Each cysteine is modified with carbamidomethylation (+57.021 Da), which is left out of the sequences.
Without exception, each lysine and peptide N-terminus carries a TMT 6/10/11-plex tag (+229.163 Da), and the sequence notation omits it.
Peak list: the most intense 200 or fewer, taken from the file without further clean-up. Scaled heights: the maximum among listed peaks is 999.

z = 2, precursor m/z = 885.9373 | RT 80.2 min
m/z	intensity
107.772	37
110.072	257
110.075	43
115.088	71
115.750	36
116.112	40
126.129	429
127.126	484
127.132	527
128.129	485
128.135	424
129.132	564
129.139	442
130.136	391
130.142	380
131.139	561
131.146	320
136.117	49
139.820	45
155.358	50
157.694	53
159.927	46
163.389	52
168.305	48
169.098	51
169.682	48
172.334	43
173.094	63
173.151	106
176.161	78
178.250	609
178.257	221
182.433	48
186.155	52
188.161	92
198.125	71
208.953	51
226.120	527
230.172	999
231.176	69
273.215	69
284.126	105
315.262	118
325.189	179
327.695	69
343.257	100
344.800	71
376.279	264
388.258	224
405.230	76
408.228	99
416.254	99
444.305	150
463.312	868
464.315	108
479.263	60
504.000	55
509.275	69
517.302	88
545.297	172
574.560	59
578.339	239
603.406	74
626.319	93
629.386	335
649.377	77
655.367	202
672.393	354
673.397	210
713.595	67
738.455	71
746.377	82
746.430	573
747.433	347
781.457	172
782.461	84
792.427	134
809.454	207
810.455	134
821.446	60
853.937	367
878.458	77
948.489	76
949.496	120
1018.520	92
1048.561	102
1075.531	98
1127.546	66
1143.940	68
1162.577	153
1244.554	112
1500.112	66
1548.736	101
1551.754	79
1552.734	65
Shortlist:
#1 WESGGM[Oxidation]GGWDSK | 99%
Elemental formula: C72[13C]8H117N17[15N]2O24S; Intensity explained: 52%; Bonds covered: 8 of 11; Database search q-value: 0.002; From protein: ATP-dependent endonuclease of the OLD family-like protein (Dhaf_4449, B8FVQ2); Location: 125-136; Organism: Desulfitobacterium hafniense; Observed mass: 1769.860 Da
Fragment ions:
126.129: tag reporter
127.126: tag reporter
127.132: tag reporter
128.129: tag reporter
128.135: tag reporter
129.132: tag reporter
129.139: tag reporter
130.136: tag reporter
130.142: tag reporter
131.139: tag reporter
131.146: tag reporter
230.172: cleaved tag
231.176: cleaved tag 13C
376.279: y1
388.258: a1
416.254: b1
463.312: y2
464.315: y2 13C
517.302: a2
545.297: b2
578.339: y3
746.377: b5
821.446: y5
853.937: prec-CH4SO++
878.458: y6
1018.520: y8-CH4SO
1162.577: y10-CH4SO

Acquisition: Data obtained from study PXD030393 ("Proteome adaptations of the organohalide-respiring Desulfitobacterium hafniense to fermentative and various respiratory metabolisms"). Sample organism: Desulfitobacterium hafniense DCB-2. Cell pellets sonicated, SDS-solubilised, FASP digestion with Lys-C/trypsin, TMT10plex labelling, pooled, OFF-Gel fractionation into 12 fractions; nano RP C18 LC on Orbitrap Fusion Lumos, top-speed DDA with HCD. Sample details: strain: DCB-2; material: cells; extract: OFF-Gel peptide fraction; fraction: 02. Peptides were produced with trypsin as the protease. Precursors were fragmented using HCD; instrument: Orbitrap Fusion Lumos.